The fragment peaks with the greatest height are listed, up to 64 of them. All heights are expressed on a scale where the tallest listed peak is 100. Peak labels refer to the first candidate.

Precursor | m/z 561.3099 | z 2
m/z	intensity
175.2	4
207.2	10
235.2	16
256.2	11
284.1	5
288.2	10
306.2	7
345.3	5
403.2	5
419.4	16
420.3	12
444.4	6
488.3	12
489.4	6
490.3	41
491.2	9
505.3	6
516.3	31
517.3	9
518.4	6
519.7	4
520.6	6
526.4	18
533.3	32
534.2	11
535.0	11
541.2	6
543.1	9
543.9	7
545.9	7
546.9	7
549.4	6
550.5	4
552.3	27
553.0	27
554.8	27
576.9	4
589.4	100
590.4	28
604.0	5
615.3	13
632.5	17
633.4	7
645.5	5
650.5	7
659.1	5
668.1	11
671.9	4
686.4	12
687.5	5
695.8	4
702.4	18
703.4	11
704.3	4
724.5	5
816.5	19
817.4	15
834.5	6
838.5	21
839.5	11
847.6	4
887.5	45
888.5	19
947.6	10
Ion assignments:
- 175.2: y1
- 288.2: y2
- 419.4: y3
- 490.3: y4
- 589.4: y5
- 702.4: y6
- 816.5: y7
- 887.5: y8
- 444.4: y8++
- 235.2: b2
- 306.2: b3
- 420.3: b4
- 533.3: b5
- 632.5: b6
- 834.5: b8
- 947.6: b9
- 403.2: b4-NH3
- 516.3: b5-NH3
- 615.3: b6-NH3
- 686.4: b7-NH3
- 207.2: a2
- 505.3: a5
- 552.3: parent-H2O++
- 491.2: y4 M+1
- 517.3: b5-NH3 M+1
- 534.2: b5 M+1
- 590.4: y5 M+1
- 633.4: b6 M+1
- 687.5: b7-NH3 M+1
- 888.5: y8 M+1
Leading candidate: YAANIVAMIR
Probability: 99%
Theoretical neutral mass: 1120.6063 Da; Precursor mass error: -0.9 ppm; Matched intensity: 65%; Neutral mass: 1120.605 Da; Stretches of unproven order: Y1-A2

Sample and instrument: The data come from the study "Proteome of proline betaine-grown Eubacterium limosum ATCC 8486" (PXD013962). The origin of the sample is Eubacterium limosum. The digest was prepared with trypsin. What were the spectra measured on? Orbitrap Fusion. Low-resolution MS/MS; allow 0.5 m/z on fragment masses.